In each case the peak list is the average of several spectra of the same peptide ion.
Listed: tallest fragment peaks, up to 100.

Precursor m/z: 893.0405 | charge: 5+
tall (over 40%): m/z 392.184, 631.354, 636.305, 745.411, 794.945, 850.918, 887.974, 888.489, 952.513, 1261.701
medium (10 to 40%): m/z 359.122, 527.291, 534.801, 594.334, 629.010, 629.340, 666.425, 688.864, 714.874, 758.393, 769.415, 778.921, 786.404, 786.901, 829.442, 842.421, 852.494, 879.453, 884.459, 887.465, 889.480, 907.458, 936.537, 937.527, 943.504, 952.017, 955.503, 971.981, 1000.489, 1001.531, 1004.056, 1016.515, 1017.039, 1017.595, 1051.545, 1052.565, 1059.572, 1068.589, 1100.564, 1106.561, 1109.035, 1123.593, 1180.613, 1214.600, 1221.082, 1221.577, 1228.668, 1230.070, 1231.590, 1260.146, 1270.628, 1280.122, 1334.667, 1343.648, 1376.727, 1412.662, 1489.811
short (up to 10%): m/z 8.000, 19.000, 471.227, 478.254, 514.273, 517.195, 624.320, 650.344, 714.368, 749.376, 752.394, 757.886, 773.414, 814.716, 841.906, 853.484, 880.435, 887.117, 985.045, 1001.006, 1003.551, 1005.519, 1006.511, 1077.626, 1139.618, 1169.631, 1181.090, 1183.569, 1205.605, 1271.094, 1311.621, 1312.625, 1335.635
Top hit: KSYPQHTIITEESGELEGTDQDVQ[Deamidated]WVIDPLDGTTNFIKR [70%] or KSYPQHTIITEESGELEGTDQ[Deamidated]DVQWVIDPLDGTTNFIKR [25%]
The doubt is over which residue is modified.
Ion assignments under the best match: 359.122 is DQD internal, 478.254 is b8++, 514.273 is VQ[Deamidated]WV internal, 534.801 is b9++, 631.354 is y11++, 688.864 is y12++, 714.368 is b12++, 714.874 is b12++ iso1, 745.411 is y13++, 749.376 is y19+++, 757.886 is b13++, 786.404 is b14++, 786.901 is b14++ iso1, 794.945 is y14++, 841.906 is b15-H2O++, 842.421 is b7, 850.918 is b15++, 879.453 is y15-NH3++, 887.974 is y15++, 888.489 is y15++ iso1, 907.458 is b16++, 936.537 is y8, 937.527 is y8 iso1, 943.504 is y16-H2O++, 952.513 is y16++, 955.503 is b8, 971.981 is b17++, 1000.489 is b18++, 1001.006 is b18++ iso1, 1051.545 is y9, 1052.565 is y9 iso1, 1059.572 is y18++, 1068.589 is b9, 1123.593 is y19++, 1169.631 is b10, 1181.090 is y20++, 1221.082 is b22-H2O++, 1221.577 is b22-NH3++, 1230.070 is b22++, 1260.146 is y22++, 1261.701 is y11, 1270.628 is b23-H2O++, 1271.094 is b23-NH3++, 1335.635 is b24-NH3++, 1376.727 is y12, 1489.811 is y13

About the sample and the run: The sample analysed here came from Escherichia coli. Fragmentation mode: HCD.